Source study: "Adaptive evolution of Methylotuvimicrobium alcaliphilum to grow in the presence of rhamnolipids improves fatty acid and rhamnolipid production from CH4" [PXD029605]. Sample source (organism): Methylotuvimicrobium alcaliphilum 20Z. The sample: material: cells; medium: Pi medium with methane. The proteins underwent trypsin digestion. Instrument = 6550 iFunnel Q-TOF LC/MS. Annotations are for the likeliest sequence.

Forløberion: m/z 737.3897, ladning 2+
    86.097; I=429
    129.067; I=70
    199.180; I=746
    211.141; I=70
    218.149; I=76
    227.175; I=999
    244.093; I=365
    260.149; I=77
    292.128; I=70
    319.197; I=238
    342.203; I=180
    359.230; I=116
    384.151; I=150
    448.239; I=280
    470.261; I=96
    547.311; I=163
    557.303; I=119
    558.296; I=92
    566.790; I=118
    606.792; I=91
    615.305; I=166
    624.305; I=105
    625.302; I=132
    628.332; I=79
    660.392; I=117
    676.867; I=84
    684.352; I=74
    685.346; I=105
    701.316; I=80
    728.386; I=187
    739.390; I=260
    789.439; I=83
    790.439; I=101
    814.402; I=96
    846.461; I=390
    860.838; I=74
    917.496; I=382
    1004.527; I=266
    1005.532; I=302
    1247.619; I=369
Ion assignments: 86.10: imm L/I, 129.07: internal AG, 199.18: a2, 218.15: y2, 227.18: b2, 244.09: internal DQ, 319.20: y3, 342.20: b3, 448.24: y4, 470.26: b4, 547.31: y5, 557.30: b5, 566.79: y11^2+, 615.31: y12-18^2+, 624.31: y12^2+, 628.33: b6, 660.39: y6, 685.35: b7, 728.39: p-18^2+, 789.44: y7, 814.40: b8, 846.46: y8, 917.50: y9, 1004.53: y10, 1005.53: y10 isotope, 1247.62: y12
Top hit: LIDQSAGEIVETAK [confident]
Modified residues: none | Molecular formula: C63H108N16O24 | Mass error: -5.0 ppm | Backbone bonds with an ion: 11 of 13 | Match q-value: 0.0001 | From protein: Small ribosomal subunit protein uS10 (rpsJ, G4STL9) | Organism: Methylotuvimicrobium alcaliphilum | Order not fixed by the main ion series: A13-K14